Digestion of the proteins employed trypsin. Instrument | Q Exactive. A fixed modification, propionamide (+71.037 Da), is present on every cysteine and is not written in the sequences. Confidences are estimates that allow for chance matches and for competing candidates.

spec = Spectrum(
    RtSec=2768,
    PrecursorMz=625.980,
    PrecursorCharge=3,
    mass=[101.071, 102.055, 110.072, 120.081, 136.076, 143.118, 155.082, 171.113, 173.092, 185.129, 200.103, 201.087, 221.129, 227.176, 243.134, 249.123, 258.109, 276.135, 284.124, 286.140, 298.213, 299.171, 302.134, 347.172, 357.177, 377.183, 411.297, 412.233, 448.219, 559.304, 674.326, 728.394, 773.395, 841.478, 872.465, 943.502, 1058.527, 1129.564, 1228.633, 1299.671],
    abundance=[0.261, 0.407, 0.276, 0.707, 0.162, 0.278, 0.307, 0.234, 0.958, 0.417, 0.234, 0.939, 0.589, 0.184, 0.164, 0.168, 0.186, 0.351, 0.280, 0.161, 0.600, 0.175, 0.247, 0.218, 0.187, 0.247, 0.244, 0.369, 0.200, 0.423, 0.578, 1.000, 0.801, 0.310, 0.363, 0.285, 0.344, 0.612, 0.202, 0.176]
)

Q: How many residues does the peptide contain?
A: Peptide length = 17 residues.

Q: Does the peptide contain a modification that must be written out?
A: Modifications to report: none.

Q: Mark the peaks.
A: 173.092: a2; 201.087: b2; 773.395: y6; 120.081: imm(F); 1129.564: y10; 221.129: internal TF-CO; 674.326: y5; 559.304: y4; 102.055: imm(E); 412.233: y3; 872.465: y7; 276.135: internal FQ; 1058.527: y9; 943.502: y8; 284.124: b3-H2O; 143.118: internal AV-CO; 110.072: imm(H); 101.071: imm(Q); 377.183: internal TFQ; 302.134: b3; 171.113: internal AV; 200.103: internal QA; 347.172: internal FQA; 1228.633: y11; 448.219: internal TFQA; 357.177: internal AVAD; 258.109: internal ADA; 1299.671: y12; 299.171: internal QAV; 249.123: internal TF; 286.140: internal VAD

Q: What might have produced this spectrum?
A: AETFQAVADAVVDFHQK
Confidence: confident

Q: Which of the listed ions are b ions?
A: b2 and b3.

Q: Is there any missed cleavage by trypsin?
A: No missed sites.

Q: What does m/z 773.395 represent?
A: m/z 773.395 is due to y6, that is, the last 6 residues (VDFHQK), charge 1+.

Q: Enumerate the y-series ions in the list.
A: y3, y4, y5, y6, y7, y8, y9, y10, y11 and y12.